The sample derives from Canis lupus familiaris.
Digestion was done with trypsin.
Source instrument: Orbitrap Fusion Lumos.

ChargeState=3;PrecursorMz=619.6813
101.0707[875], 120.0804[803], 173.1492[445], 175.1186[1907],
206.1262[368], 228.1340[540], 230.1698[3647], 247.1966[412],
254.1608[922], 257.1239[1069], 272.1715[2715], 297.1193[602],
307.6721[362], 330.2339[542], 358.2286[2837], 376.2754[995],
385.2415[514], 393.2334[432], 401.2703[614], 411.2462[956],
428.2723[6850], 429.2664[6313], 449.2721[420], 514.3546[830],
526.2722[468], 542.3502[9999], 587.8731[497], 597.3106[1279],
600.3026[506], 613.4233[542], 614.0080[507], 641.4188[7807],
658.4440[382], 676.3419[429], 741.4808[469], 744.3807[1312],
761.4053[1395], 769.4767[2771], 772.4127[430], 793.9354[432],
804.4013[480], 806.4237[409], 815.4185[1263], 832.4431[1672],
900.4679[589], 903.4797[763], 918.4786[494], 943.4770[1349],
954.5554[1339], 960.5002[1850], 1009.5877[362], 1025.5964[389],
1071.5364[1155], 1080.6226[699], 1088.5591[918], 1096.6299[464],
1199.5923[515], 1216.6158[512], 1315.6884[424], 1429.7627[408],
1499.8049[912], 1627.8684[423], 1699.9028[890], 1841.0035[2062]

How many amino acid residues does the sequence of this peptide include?
Length: 15 residues.

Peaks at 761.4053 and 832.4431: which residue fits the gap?
A residue mass of 71.0371, that of alanine (A), matches the observed gap of 71.0378.

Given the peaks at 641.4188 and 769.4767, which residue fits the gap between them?
Here the gap is 128.0579, a match for glutamine (Q) with its residue mass of 128.0586.

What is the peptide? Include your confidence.
[TMT6plex]-QALVQQGAAFADRPR (99%)

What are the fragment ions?
542.3502,b3
641.4188,b4
428.2723,y3
429.2664,b2
230.1698,tag ion
358.2286,b1
769.4767,b5
272.1715,y2
175.1186,y1
960.5002,y9
832.4431,y7
761.4053,y6
943.4770,y9-NH3
954.5554,b7
744.3807,y6-NH3
597.3106,y5-NH3
815.4185,y7-NH3
1071.5364,y10-NH3
257.1239,int QQ
411.2462,y3-NH3
254.1608,y2-H2O
1088.5591,y10
1499.8049,y14
101.0707,Q immonium
514.3546,a3
120.0804,F immonium
903.4797,y8
401.2703,a2
330.2339,a1
613.4233,a4
228.1340,int VQ
1199.5923,y11-NH3
1216.6158,y11
614.0080,precursor-NH3^3
600.3026,y11-NH3^2
741.4808,a5
526.2722,y4-NH3
1096.6299,b9
1315.6884,y12
1429.7627,b12
1025.5964,b8
206.1262,y3-NH3^2
307.6721,y5^2

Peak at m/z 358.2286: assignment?
The peak at m/z 358.2286 belongs to b1, i.e. the first residue (Q), charge 1+.

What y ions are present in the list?
y1, y2, y3, y5, y6, y7, y8, y9, y10, y11, y12 and y14.

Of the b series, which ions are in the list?
b1, b2, b3, b4, b5, b7, b8, b9 and b12.

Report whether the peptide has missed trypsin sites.
There are none.